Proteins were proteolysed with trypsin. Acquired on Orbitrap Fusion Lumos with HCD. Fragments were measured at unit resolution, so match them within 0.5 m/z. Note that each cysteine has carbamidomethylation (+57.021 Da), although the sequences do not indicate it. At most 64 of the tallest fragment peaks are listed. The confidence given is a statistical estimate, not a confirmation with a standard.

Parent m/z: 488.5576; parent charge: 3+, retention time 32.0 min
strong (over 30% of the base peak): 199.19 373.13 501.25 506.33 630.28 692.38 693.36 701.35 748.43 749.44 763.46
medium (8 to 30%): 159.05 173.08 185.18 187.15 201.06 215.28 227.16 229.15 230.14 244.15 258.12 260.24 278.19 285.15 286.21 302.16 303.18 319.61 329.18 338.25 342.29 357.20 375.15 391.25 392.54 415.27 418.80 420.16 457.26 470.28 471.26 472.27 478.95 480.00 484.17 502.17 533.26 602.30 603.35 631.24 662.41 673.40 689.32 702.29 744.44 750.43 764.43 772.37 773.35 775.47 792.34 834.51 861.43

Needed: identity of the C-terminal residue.
Lysine, symbol K.

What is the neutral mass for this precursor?
1462.651 Da, found by subtracting 1.00728 from the m/z and multiplying the difference by 3.

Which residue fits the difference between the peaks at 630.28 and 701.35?
The separation is 71.07, consistent with alanine (A) at residue mass 71.04.

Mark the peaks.
y2 +MK 278.19
y3 +I 391.25
y4 +D 506.33
y5 +W 692.38
y6 +A 763.46
y7 +A 834.51
b3 +GRD 329.18
b5 +GD 501.25
b6 +E 630.28
b7 +A 701.35
b8 +A 772.37
b9++ +W 480.00
immonium W 159.05
b5 isotope 502.17
b6 isotope 631.24
y5 isotope 693.36
b7 isotope 702.29
y6 isotope 764.43
b8 isotope 773.35

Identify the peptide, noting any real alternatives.
GRDGDEAAWDIMK - 99%

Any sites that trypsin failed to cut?
Yes; the enzyme missed 1, after R2.

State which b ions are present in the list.
b3, b5, b6, b7, b8 and b9.

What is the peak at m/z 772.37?
The signal at m/z 772.37 is annotated b8: the first 8 residues (GRDGDEAA), charge 1+.